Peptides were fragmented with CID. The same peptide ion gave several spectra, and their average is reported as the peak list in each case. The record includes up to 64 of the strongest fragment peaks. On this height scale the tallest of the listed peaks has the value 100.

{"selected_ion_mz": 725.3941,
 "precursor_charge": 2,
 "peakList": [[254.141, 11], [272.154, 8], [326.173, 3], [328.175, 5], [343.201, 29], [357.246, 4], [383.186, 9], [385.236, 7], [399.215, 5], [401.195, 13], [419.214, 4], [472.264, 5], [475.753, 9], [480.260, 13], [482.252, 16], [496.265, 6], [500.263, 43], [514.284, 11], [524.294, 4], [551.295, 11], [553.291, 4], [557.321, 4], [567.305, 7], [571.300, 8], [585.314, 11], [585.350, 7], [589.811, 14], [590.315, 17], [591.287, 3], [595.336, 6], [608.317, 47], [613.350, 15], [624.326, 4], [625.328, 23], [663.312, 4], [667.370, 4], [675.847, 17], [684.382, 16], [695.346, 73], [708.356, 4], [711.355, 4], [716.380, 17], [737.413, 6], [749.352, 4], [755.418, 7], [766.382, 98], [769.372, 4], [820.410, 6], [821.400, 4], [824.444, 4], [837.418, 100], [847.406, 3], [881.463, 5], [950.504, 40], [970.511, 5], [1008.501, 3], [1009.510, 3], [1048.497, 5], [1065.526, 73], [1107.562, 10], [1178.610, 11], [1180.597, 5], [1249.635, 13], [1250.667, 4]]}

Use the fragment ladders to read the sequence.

A precursor at m/z 725.3941 with charge 2+ means a neutral mass of 1448.774 Da.

y ions read from the C-terminal end; the starting point is water plus a proton (19.018):
y ion 343.201: +324.183 = an open gap
y ion 480.260: +137.059 = H
y ion 551.295: +71.035 = A
y ion 608.317: +57.022 = G
y ion 695.346: +87.029 = S
y ion 766.382: +71.036 = A
y ion 837.418: +71.036 = A
y ion 950.504: +113.086 = L/I
y ion 1065.526: +115.022 = D
y ion 1178.610: +113.084 = L/I
y ion 1249.635: +71.025 = A
Last y ion to MH+: 200.15 = an open gap

The b-ion series, read from the N-terminus, with a start of 1.007 (one proton):
b ion 272.154: +271.147 = tentatively D + R, order unknown
b ion 385.236: +113.082 = L/I
b ion 500.263: +115.027 = D
b ion 613.350: +113.087 = L/I
b ion 684.382: +71.032 = A
b ion 755.418: +71.036 = A
b ion 970.511: +215.093 = tentatively N + T, or Q + S, order unknown
b ion 1107.562: +137.051 = H
From the last b ion up to MH+ less water: 324.21 = an open gap

Reading, N- to C-terminus: [200.15]ALDLAASGAH[324.183] (unresolved stretches are given as masses). L stands for leucine or isoleucine, which have the same mass.

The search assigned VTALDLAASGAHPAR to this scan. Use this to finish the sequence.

The gap of 200.15 is VT, calculated 200.116.
The gap of 324.183 is PAR, calculated 324.191.
Whole peptide: calculated 1448.774 Da, measured 1448.774.

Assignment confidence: 99%
Peak identities:
y3: 343.201
y4: 480.260
y5: 551.295
y6: 608.317
y7: 695.346
y8: 766.382
y9: 837.418
y9++: 419.214
y10: 950.504
y10++: 475.753
y11: 1065.526
y12: 1178.610
y12++: 589.811
y13: 1249.635
y13++: 625.328
y14++: 675.847
b3: 272.154
b4: 385.236
b5: 500.263
b6: 613.350
b7: 684.382
b8: 755.418
b11: 970.511
b12: 1107.562
y3-NH3: 326.173
y6-NH3: 591.287
y8-NH3: 749.352
y11-NH3: 1048.497
b5-H2O: 482.252
b6-H2O: 595.336
b8-H2O: 737.413
b9-H2O: 824.444
b10-H2O: 881.463
a4: 357.246
a5: 472.264
a6: 585.350
precursor-H2O++: 716.380
TALD internal: 401.195
y12++ M+1: 590.315